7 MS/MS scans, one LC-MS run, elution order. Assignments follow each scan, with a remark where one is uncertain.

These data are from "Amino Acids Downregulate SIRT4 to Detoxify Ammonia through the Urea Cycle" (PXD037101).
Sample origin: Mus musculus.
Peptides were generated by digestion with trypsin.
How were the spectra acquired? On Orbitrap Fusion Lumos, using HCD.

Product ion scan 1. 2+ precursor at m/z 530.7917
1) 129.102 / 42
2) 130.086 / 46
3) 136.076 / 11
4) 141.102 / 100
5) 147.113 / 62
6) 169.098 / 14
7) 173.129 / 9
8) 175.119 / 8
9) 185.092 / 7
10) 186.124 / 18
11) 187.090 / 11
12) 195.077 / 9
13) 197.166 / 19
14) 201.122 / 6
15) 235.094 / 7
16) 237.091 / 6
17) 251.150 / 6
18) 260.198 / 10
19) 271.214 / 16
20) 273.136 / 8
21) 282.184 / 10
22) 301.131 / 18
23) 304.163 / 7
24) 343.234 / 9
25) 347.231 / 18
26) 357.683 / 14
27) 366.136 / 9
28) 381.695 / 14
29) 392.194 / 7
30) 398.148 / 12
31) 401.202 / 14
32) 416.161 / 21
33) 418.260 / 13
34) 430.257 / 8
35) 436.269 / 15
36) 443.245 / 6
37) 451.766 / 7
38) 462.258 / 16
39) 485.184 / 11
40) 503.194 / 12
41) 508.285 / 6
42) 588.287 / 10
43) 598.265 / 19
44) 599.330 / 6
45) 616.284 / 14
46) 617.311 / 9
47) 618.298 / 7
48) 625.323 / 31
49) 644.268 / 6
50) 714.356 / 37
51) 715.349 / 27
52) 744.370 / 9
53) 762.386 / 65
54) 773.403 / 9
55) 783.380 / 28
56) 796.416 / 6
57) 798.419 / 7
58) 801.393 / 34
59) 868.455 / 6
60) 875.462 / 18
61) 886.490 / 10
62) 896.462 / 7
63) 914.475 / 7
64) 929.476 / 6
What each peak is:
| m/z | ion |
|---|---|
| 129.10 | y1-H2O |
| 130.09 | y1-NH3 |
| 136.08 | imm Y |
| 147.11 | y1 |
| 173.13 | int(SI-CO) |
| 201.12 | int(SI) |
| 251.15 | int(IH) |
| 260.20 | y2 |
| 271.21 | a2 |
| 273.14 | int(HY-CO) |
| 282.18 | b2-NH3 |
| 301.13 | int(HY) |
| 304.16 | y5-H2O 2+ |
| 347.23 | y3 |
| 357.68 | b5 2+ |
| 381.70 | y6 2+ |
| 392.19 | b6-H2O 2+ |
| 401.20 | b6 2+ |
| 416.16 | int(HYD) |
| 418.26 | b3-H2O |
| 436.27 | b3 |
| 462.26 | y4 |
| 503.19 | int(HYDS) |
| 599.33 | b4 |
| 625.32 | y5 |
| 714.36 | b5 |
| 744.37 | y6-H2O |
| 762.39 | y6 |
| 773.40 | a6 |
| 783.38 | b6-H2O |
| 801.39 | b6 |
| 875.46 | y7 |
| 896.46 | b7-H2O |
| 914.48 | b7 |
Top candidate: K[Carbamidomethyl]IHYDSIK (confidence 0.80) / [Carbamidomethyl]-KIHYDSIK (confidence 0.10)
Localization is not certain.

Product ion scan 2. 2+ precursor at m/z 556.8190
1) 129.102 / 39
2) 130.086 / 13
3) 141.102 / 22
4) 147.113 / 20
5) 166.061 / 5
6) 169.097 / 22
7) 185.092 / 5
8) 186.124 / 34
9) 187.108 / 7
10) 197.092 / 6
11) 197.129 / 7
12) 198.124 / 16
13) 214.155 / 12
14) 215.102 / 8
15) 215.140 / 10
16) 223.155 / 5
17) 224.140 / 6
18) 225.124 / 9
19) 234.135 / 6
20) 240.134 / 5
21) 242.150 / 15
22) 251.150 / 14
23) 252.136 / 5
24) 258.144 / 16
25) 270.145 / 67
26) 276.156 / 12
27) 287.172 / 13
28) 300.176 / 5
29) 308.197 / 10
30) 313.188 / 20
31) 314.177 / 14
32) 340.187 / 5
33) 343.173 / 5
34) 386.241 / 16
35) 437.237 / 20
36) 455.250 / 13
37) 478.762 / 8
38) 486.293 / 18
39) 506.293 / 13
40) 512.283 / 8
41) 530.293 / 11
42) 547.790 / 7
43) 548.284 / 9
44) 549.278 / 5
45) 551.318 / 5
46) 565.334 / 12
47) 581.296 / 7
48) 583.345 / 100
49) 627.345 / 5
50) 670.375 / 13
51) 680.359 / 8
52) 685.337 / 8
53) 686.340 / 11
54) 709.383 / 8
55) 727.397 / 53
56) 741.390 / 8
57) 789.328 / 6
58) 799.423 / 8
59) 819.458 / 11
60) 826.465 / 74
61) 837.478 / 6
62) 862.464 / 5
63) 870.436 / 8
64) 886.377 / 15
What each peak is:
| m/z | ion |
|---|---|
| 129.10 | y1-H2O |
| 130.09 | y1-NH3 |
| 147.11 | y1 |
| 185.09 | int(SP) |
| 258.14 | y2-H2O |
| 270.15 | b2-NH3 |
| 276.16 | y2 |
| 287.17 | b2 |
| 308.20 | int(PPL) |
| 314.18 | b6 2+ |
| 340.19 | int(PLE) |
| 386.24 | b3 |
| 437.24 | int(PPLE) |
| 486.29 | y4 |
| 506.29 | y9 2+ |
| 512.28 | b5-H2O |
| 530.29 | b5 |
| 565.33 | y5-H2O |
| 583.35 | y5 |
| 627.35 | b6 |
| 670.38 | y6 |
| 709.38 | y7-H2O |
| 727.40 | y7 |
| 826.47 | y8 |
| 837.48 | b8 |
Top candidate: TK[Carbamidomethyl]VGSPPLEK (confidence 0.75) / another sequence or form (confidence 0.25)

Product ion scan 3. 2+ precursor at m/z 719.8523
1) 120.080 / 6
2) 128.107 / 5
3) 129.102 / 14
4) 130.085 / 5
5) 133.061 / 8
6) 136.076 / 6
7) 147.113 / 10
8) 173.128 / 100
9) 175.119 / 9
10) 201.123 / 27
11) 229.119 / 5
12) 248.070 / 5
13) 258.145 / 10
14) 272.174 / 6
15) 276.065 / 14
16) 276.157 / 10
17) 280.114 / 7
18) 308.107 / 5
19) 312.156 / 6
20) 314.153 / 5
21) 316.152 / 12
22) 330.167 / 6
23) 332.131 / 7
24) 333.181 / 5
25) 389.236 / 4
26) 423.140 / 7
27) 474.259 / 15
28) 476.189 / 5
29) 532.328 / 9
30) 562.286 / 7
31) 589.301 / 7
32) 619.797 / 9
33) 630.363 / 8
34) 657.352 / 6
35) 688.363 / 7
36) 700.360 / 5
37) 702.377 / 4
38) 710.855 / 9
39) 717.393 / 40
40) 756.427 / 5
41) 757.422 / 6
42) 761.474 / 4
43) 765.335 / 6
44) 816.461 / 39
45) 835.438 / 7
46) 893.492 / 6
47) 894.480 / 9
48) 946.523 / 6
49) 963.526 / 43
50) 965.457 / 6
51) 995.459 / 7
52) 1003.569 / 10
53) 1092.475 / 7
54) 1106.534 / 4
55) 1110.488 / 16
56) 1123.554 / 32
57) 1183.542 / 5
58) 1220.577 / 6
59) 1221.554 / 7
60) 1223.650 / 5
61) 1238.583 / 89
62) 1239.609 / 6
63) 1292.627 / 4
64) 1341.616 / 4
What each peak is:
| m/z | ion |
|---|---|
| 120.08 | imm F |
| 129.10 | y1-H2O |
| 130.09 | y1-NH3 |
| 147.11 | y1 |
| 173.13 | a2 |
| 201.12 | b2 |
| 248.07 | int(DC[Carbamidomethyl]-CO) |
| 258.15 | y2-H2O |
| 276.07 | int(DC[Carbamidomethyl]) |
| 276.16 | y2 |
| 280.11 | int(C[Carbamidomethyl]F-CO) |
| 308.11 | int(C[Carbamidomethyl]F) |
| 316.15 | b3 |
| 474.26 | y4 |
| 476.19 | b4 |
| 562.29 | y9 2+ |
| 619.80 | y10 2+ |
| 630.36 | y5 |
| 700.36 | y6-NH3 |
| 710.86 | parent-H2O 2+ |
| 717.39 | y6 |
| 816.46 | y7 |
| 963.53 | y8 |
| 965.46 | b8 |
| 1106.53 | y9-NH3 |
| 1123.55 | y9 |
| 1220.58 | y10-H2O |
| 1221.55 | y10-NH3 |
| 1238.58 | y10 |
Top candidate: TVDC[Carbamidomethyl]FVSRPTEK (confidence 0.99)
Elemental formula: C61H99N17O21S
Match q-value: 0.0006

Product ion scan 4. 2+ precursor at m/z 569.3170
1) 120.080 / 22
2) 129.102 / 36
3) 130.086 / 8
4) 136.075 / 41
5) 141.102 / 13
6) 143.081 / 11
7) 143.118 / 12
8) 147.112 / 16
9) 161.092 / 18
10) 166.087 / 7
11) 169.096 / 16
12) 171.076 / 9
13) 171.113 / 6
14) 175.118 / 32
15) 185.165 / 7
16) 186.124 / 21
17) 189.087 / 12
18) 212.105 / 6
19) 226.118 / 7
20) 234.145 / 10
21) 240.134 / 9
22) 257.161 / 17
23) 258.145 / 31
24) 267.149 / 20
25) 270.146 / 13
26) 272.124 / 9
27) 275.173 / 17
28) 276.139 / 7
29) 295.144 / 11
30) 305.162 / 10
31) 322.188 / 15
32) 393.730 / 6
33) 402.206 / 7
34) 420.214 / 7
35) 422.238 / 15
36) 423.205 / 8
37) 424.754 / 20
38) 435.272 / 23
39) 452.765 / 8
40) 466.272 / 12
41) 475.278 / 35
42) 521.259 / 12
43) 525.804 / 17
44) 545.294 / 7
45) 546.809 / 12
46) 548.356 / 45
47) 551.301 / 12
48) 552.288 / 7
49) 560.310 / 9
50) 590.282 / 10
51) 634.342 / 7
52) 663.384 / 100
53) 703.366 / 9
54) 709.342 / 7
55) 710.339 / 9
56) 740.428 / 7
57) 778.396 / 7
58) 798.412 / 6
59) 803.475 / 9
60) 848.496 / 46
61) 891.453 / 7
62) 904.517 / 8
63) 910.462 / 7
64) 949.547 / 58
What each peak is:
| m/z | ion |
|---|---|
| 120.08 | imm F |
| 161.09 | a2 |
| 171.08 | b2-H2O |
| 175.12 | y1 |
| 189.09 | b2 |
| 272.12 | b3-H2O |
| 305.16 | y2-NH3 |
| 322.19 | y2 |
| 424.75 | y6 2+ |
| 435.27 | y3 |
| 466.27 | y7-H2O 2+ |
| 475.28 | y7 2+ |
| 525.80 | y8 2+ |
| 548.36 | y4 |
| 560.31 | parent-H2O 2+ |
| 590.28 | b5 |
| 663.38 | y5 |
| 703.37 | b6 |
| 848.50 | y6 |
| 949.55 | y7 |
Top candidate: STTK[Carbamidomethyl]DLLFR (confidence 0.75) / another sequence or form (confidence 0.25)

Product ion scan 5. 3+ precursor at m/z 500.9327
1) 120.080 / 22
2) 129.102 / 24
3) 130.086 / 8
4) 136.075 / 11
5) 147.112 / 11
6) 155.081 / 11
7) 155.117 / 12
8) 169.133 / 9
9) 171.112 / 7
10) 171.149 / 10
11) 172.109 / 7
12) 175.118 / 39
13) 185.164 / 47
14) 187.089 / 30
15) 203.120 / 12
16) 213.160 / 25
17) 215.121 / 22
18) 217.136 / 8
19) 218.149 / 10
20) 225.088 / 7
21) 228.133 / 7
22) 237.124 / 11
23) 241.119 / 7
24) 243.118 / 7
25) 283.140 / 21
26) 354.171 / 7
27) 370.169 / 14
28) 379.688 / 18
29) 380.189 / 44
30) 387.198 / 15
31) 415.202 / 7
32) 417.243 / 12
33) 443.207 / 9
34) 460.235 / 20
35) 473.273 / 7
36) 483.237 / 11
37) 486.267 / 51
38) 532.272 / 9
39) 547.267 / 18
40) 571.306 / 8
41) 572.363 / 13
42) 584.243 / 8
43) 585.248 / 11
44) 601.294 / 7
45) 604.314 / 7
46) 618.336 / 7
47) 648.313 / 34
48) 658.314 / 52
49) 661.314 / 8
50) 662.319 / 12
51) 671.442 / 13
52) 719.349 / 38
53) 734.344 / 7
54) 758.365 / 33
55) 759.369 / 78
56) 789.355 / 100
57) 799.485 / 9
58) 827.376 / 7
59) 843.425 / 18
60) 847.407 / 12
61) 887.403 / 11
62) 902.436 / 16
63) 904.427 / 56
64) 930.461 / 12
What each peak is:
| m/z | ion |
|---|---|
| 175.12 | y1 |
| 203.12 | a2 |
| 843.43 | y6 |
| 930.46 | y7 |
Top candidate: VMGLGLSPEEK[Carbamidomethyl]QR (confidence 0.40) / another sequence or form (confidence 0.60)

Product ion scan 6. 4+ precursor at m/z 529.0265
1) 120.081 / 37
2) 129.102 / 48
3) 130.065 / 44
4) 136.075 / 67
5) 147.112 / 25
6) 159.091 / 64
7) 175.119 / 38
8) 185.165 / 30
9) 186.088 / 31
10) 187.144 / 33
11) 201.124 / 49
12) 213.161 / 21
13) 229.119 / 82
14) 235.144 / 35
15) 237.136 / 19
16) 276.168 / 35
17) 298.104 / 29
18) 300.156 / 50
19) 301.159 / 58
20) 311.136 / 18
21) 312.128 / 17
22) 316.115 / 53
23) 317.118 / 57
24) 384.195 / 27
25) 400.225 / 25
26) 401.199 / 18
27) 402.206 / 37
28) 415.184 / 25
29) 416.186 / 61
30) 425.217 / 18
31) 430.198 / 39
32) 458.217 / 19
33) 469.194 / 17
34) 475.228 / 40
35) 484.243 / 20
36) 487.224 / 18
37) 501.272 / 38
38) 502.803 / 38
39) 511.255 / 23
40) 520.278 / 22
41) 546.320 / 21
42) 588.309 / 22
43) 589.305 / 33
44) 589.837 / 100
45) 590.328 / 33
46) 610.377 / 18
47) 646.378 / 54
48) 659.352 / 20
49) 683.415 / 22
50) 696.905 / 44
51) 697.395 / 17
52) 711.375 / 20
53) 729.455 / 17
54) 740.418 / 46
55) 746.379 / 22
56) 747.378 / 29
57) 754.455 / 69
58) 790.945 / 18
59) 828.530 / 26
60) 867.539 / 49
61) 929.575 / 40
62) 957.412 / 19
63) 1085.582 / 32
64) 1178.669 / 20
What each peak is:
| m/z | ion |
|---|---|
| 129.10 | y1-H2O |
| 147.11 | y1 |
| 159.09 | imm W |
| 312.13 | int(SSH) |
| 425.22 | int(ISSH) |
| 502.80 | y8 2+ |
| 546.32 | y9 2+ |
| 589.84 | y10 2+ |
| 646.38 | y11 2+ |
| 683.42 | y5 |
| 696.91 | y12 2+ |
| 740.42 | y13 2+ |
| 754.46 | y6 |
| 790.95 | y14 2+ |
| 867.54 | y7 |
| 1178.67 | y10 |
Top candidate: QSMWTSTISSHLATK[Carbamidomethyl]HLK (confidence 0.60) / QSMWTSTISSHLATKH[Carbamidomethyl]LK (confidence 0.10) / another sequence or form (confidence 0.30)
Localization is not certain.

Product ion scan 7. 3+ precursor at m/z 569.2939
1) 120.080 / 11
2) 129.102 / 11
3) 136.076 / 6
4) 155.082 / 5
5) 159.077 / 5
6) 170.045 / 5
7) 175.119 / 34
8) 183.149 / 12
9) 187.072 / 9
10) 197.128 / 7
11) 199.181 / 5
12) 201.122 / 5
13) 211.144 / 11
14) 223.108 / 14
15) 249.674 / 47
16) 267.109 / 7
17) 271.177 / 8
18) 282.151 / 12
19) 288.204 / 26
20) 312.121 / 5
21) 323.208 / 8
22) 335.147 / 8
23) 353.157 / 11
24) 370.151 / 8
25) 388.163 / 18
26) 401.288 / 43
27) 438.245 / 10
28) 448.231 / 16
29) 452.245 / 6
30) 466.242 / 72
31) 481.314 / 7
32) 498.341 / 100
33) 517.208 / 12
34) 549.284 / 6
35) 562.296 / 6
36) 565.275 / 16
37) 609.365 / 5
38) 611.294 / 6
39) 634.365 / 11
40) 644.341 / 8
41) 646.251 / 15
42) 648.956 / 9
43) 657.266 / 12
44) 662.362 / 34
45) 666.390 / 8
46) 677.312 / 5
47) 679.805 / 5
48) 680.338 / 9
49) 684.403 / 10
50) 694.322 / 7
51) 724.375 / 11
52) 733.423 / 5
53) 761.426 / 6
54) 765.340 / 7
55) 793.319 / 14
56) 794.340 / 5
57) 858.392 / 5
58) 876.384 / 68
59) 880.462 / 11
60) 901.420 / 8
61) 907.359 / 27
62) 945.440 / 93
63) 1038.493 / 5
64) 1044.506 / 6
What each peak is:
| m/z | ion |
|---|---|
| 120.08 | imm F |
| 175.12 | y1 |
| 282.15 | b6 2+ |
| 335.15 | b4-H2O |
| 353.16 | b4 |
| 438.25 | a5 |
| 448.23 | b5-H2O |
| 466.24 | b5 |
| 562.30 | b12-H2O 2+ |
| 565.28 | y4 |
| 634.37 | a7 |
| 644.34 | b7-H2O |
| 662.36 | b7 |
| 694.32 | y5 |
| 761.43 | b8 |
| 765.34 | y6 |
| 945.44 | y8 |
| 1044.51 | y9 |
Top candidate: HGGTIPVVPT[Dehydrated]AEFQDR (confidence 0.85) / another sequence or form (confidence 0.15)
Elemental formula: C76H116N22O23
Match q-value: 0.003